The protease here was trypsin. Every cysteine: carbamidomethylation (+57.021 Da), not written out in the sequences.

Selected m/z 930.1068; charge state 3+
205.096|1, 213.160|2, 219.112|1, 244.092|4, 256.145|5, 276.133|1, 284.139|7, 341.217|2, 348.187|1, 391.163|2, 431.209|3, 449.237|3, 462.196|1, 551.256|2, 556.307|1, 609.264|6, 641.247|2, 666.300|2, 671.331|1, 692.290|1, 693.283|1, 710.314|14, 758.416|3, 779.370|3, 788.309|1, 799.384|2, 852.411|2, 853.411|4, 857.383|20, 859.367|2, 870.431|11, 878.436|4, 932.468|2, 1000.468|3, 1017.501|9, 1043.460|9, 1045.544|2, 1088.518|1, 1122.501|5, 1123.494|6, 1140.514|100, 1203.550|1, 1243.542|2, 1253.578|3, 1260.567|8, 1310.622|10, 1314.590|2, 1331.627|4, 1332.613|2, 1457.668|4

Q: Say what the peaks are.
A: 1140.514 -> y9 | 857.383 -> y7 | 710.314 -> y6 | 870.431 -> b8 | 1310.622 -> y11 | 1017.501 -> b9 | 1043.460 -> y8 | 1260.567 -> b12 | 284.139 -> int. PW | 1123.494 -> y9-NH3 | 609.264 -> y5 | 256.145 -> int. PW-CO | 1122.501 -> y9-H2O | 1331.627 -> b13 | 853.411 -> b8-NH3 | 244.092 -> int. DQ | 1457.668 -> y12 | 1253.578 -> y10 | 1000.468 -> b9-NH3 | 449.237 -> y4 | 431.209 -> int. PWF | 799.384 -> b7 | 1314.590 -> b13-NH3 | 391.163 -> int. FADG | 341.217 -> b3 | 852.411 -> b8-H2O | 213.160 -> b2 | 1243.542 -> b12-NH3 | 692.290 -> y6-H2O | 1088.518 -> b10 | 462.196 -> int. DQAF | 556.307 -> b5 | 1203.550 -> b11 | 219.112 -> int. AF | 348.187 -> y3 | 693.283 -> y6-NH3 | 205.096 -> int. FG | 671.331 -> b6 | 276.133 -> int. GAF

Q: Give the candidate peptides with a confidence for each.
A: LVQNTDQAFADGAFGLPWFTCTNSK
Posterior probability: 99%

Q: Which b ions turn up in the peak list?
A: b2, b3, b5, b6, b7, b8, b9, b10, b11, b12 and b13.

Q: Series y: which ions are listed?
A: y3, y4, y5, y6, y7, y8, y9, y10, y11 and y12.

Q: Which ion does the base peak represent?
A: m/z 1140.514 is y9: the last 9 residues (PWFTCTNSK), charge 1+.

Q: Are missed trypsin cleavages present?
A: Zero missed sites.